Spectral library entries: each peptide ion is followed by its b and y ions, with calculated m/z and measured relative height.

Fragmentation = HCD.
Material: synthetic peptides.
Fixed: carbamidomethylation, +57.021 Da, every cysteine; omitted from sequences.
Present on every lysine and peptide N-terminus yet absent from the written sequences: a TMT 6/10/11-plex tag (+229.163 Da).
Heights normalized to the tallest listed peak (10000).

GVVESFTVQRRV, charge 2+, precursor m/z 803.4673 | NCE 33
744.928=10000 (b11++)
614.371=1700 (b4+)
386.260=1200 (b2+)
274.187=900 (y2+)
992.564=900 (y8+)
430.288=700 (y3+)
485.328=700 (b3+)
666.877=700 (b10++)
287.192=500 (b1+)
1332.747=500 (b10+)
496.785=400 (y8++)
701.403=300 (b5+)
848.472=300 (b6+)
949.519=300 (b7+)
1121.606=300 (y9+)
1176.646=300 (b9+)
660.375=200 (y11++)
758.463=200 (y6+)
905.532=200 (y7+)
1048.588=200 (b8+)
1220.675=200 (y10+)
558.347=100 (y4+)
610.841=100 (y10++)
657.415=100 (y5+)
1319.743=100 (y11+)

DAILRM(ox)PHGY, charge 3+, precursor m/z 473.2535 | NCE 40
399.755=10000 (b5++)
416.234=7002 (b2+)
182.081=4800 (y1+)
529.318=4800 (b3+)
345.197=3799 (b1+)
239.103=3000 (y2+)
642.402=2200 (b4+)
473.273=2000 (b6++)
376.162=900 (y3+)
521.799=500 (b7++)
473.214=200 (y4+)

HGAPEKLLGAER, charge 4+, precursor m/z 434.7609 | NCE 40
184.118=10000 (b1++)
495.288=6602 (b3+)
424.251=6299 (b2+)
432.220=6001 (y4+)
175.119=4099 (y1+)
212.629=3899 (b2++)
545.304=3000 (y5+)
367.229=2500 (b1+)
539.824=1899 (b6++)
508.327=1600 (y7++)
621.374=1600 (y9++)
572.848=1100 (y8++)
658.388=1100 (y6+)
248.147=900 (b3++)
304.162=400 (y2+)
375.199=400 (y3+)
721.383=300 (b5+)
360.219=200 (b6+++)
361.195=200 (b5++)
596.366=200 (b7++)
296.674=100 (b4++)

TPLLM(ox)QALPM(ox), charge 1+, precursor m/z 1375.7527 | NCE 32
1113.654=10000 (b8+)
1000.570=9863 (b7+)
654.439=5000 (b4+)
929.533=4055 (b6+)
331.218=2837 (b1+)
541.355=2703 (b3+)
801.474=2297 (b5+)
263.106=1487 (y2+)
376.190=270 (y3+)
1045.542=270 (y9+)

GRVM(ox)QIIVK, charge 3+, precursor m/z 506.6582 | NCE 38
475.344=10000 (y2+)
376.276=6924 (y1+)
588.428=5386 (y3+)
222.150=1538 (b2++)
701.512=1538 (y4+)
345.202=769 (b4++)
465.773=769 (b6++)
522.315=769 (b7++)

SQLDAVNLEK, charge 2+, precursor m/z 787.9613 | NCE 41
673.372=10000 (b4+)
744.409=4099 (b5+)
445.261=3999 (b2+)
317.202=3401 (b1+)
376.276=3401 (y1+)
957.520=1899 (b7+)
505.318=1700 (y2+)
843.477=1700 (b6+)
732.445=1600 (y4+)
558.345=1200 (b3+)
618.402=1200 (y3+)
902.551=1000 (y6+)
831.514=500 (y5+)
1017.578=400 (y7+)
1070.604=300 (b8+)
1130.662=200 (y8+)
1199.647=200 (b9+)

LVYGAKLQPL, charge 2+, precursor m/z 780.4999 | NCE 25
666.426=10000 (b8++)
343.254=1100 (b1+)
442.323=1000 (b2+)
545.855=700 (b6++)
602.397=700 (b7++)
605.386=600 (b3+)
1118.677=600 (y8+)
229.155=500 (y2+)
955.614=400 (y7+)
1217.745=400 (y9+)
1331.845=400 (b8+)
662.407=200 (b4+)
714.953=200 (b9++)
733.445=200 (b5+)
827.555=200 (y5+)

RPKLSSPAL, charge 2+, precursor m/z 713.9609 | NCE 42
386.271=10000 (b1+)
300.192=4600 (y3+)
564.369=4399 (b6++)
648.414=3799 (b8++)
1041.651=3701 (y8+)
520.853=2600 (b5++)
612.895=2000 (b7++)
203.139=1200 (y2+)
477.337=1200 (b4++)
1127.730=900 (b6+)
944.598=600 (y7+)
1040.698=600 (b5+)
387.224=500 (y4+)
483.324=500 (b2+)
132.102=400 (y1+)
587.340=200 (y6+)
1224.783=200 (b7+)
1295.820=200 (b8+)

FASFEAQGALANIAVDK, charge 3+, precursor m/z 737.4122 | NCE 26
661.408=10000 (y4+)
590.371=3999 (y3+)
491.303=3799 (y2+)
888.535=2700 (y6+)
1138.573=2700 (b9+)
376.276=2600 (y1+)
959.572=1700 (y7+)
811.419=1500 (b5+)
774.492=1300 (y5+)
1010.514=1200 (b7+)
882.456=900 (b6+)
1251.657=800 (b10+)
1067.536=700 (b8+)
1322.694=700 (b11+)
682.376=500 (b4+)
1072.656=300 (y8+)
1436.737=300 (b12+)
331.208=200 (y4++)
444.771=200 (y6++)

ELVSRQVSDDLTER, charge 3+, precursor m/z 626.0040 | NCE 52
175.119=10000 (y1+)
359.213=8901 (b1+)
472.297=6899 (b2+)
571.365=3101 (b3+)
518.293=3000 (y4+)
633.320=2100 (y5+)
203.108=1500 (y3++)
658.397=1100 (b4+)
304.162=900 (y2+)
407.753=900 (b5++)
405.209=800 (y3+)
471.782=500 (b6++)
622.346=400 (b9++)
835.379=400 (y7+)
679.859=300 (b10++)
748.347=300 (y6+)
814.498=300 (b5+)
564.832=200 (b8++)